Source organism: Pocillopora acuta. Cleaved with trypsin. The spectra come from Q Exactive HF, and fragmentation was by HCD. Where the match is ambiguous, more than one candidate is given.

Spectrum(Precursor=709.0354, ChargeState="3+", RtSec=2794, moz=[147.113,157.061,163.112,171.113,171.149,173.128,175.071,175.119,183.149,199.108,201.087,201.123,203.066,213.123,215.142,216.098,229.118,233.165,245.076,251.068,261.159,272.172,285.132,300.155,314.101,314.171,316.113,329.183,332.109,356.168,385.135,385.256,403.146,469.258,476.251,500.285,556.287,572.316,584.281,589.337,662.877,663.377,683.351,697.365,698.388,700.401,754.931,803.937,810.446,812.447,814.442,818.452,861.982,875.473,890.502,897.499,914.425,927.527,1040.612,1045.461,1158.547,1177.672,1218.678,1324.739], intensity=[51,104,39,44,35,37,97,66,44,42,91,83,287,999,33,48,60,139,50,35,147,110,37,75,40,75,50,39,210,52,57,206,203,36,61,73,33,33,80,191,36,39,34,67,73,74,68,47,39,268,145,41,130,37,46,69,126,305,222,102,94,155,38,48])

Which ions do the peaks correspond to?
927.527 -> y8+ | 203.066 -> b2+ | 812.447 -> y14++ | 1040.612 -> y9+ | 332.109 -> b3+ | 385.256 -> y3+ | 403.146 -> b4+ | 589.337 -> y10++ | 1177.672 -> y10+ | 814.442 -> y7+ | 861.982 -> y15++ | 272.172 -> y2+ | 175.071 -> a2+ | 201.087 -> internal EA | 201.123 -> internal TV | 300.155 -> internal EAV | 700.401 -> y6+ | 698.388 -> y12++ | 500.285 -> y4+ | 897.499 -> y16++ | 754.931 -> y13++ | 175.119 -> y1+ | 229.118 -> internal N(deam)L | 385.135 -> b4-H2O+ | 316.113 -> internal DEA | 245.076 -> internal DE | 216.098 -> internal NT | 1324.739 -> y11+ | 803.937 -> y14-NH3++ | 171.113 -> internal AV | 314.101 -> b3-H2O+ | 329.183 -> internal LNT | 663.377 -> y11++ 13C | 173.128 -> internal TV-CO | 469.258 -> internal LAFH | 662.877 -> y11++

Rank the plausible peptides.
SDEAVN(deam)LAFHILNTVDIPR
Confidence in the match: 0.99
Other candidates: none in contention

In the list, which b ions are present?
b2, b3 and b4.

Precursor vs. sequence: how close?
Error -0.4 ppm vs. calculated m/z 709.0357.

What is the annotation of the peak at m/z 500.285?
At m/z 500.285: y4+, corresponding to the last 4 residues (DIPR), charge 1+.

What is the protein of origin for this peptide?
Choloylglycine hydrolase/NAAA C-terminal domain-containing protein (PMEA_00025239, A0AAU9XLN9, Pocillopora meandrina), residues 272 to 290; number of other genes with the same peptide: 1.